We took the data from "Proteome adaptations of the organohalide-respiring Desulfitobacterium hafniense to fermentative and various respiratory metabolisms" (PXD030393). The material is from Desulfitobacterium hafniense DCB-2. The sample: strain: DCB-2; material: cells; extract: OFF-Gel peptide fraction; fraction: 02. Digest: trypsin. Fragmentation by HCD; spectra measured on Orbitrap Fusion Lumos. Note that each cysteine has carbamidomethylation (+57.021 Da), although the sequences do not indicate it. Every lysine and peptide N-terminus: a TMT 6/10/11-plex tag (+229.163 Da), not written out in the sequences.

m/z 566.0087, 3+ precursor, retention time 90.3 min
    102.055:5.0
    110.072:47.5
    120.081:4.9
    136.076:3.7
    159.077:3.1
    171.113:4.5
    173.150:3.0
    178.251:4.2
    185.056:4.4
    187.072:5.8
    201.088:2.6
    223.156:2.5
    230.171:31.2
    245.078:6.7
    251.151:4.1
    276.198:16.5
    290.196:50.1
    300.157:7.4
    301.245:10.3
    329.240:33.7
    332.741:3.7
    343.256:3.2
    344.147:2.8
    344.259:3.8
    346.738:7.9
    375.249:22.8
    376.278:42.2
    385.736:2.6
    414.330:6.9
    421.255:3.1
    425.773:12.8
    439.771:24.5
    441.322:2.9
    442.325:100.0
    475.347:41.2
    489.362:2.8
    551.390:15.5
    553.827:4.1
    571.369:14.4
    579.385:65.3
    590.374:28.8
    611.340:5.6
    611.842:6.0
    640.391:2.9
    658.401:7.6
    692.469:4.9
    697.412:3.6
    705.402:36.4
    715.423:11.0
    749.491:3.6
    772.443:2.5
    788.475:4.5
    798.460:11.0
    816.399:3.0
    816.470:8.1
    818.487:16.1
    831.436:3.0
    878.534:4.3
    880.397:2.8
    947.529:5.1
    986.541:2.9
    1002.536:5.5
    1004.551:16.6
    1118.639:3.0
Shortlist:
* VLHLGELDDVK, very high
Modified residues: only the fixed ones | Explained intensity: 81% | Backbone bonds with an ion: 10 of 10 | Source protein: CO-methylating acetyl-CoA synthase (Dhaf_2797, B8FXA2) | Protein positions: 249-259 | Organism: Desulfitobacterium hafniense | Observed mass: 1695.004 Da | Residues the ladder does not order: none
Peak labels:
imm. E 102.055
imm. H 110.072
GE-28 internal 159.077
LG internal 171.113
GE internal 187.072
LH-28 internal 223.156
whole tag 230.171
LH internal 251.151
b_3^2 290.196
LGE internal 300.157
a_1 301.245
b_1 329.240
LDD internal 344.147
b_4^2 346.738
b_5^2 375.249
y_1 376.278
a_2 414.330
LHLG internal 421.255
b_6^2 439.771
b_2 442.325
y_2 475.347
a_3 551.390
b_8^2 553.827
b_3 579.385
y_3 590.374
b_9^2 611.340
b_9^2 isotope 611.842
b_4 692.469
y_4 705.402
b_5 749.491
y_5 818.487
b_6 878.534
y_6 947.529
y_7-18 986.541
y_7 1004.551